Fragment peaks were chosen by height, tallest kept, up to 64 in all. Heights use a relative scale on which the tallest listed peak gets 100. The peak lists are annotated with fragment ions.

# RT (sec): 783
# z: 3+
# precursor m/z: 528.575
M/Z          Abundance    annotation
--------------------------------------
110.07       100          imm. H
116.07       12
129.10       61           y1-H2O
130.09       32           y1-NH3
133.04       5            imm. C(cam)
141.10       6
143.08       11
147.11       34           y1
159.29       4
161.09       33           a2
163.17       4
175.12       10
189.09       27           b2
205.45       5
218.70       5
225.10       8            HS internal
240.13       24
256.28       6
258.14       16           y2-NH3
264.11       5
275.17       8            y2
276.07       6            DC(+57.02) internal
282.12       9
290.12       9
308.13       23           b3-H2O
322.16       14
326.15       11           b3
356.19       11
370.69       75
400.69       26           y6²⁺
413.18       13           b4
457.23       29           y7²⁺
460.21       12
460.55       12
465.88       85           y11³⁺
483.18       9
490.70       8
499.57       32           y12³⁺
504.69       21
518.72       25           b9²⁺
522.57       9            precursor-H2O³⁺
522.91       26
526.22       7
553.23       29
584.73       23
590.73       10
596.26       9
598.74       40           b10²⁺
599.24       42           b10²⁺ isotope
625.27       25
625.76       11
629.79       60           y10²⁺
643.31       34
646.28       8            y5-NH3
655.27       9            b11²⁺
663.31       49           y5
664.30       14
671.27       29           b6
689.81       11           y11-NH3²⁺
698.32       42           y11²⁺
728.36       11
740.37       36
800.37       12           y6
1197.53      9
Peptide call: STHSEELHDC(+57.02)IQK
ID confidence: near certain, 99%
PTMs: carbamidomethylation on C10
Molecular formula: C64H102N20O25S
Calculated mass: 1582.7046 Da
Intensity explained: 63%
Bonds covered: 11 of 12
Protein's organism: Homo sapiens
Order taken from the database: none

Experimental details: Taxonomy: Homo sapiens. Recorded for this sample: run type: fraction series; strain: MHCC97H; material: cells; health: hepatocellular carcinoma; method: Q Exactive, data-dependent LC-MS/MS; fraction: fraction 17. Fragmented using HCD.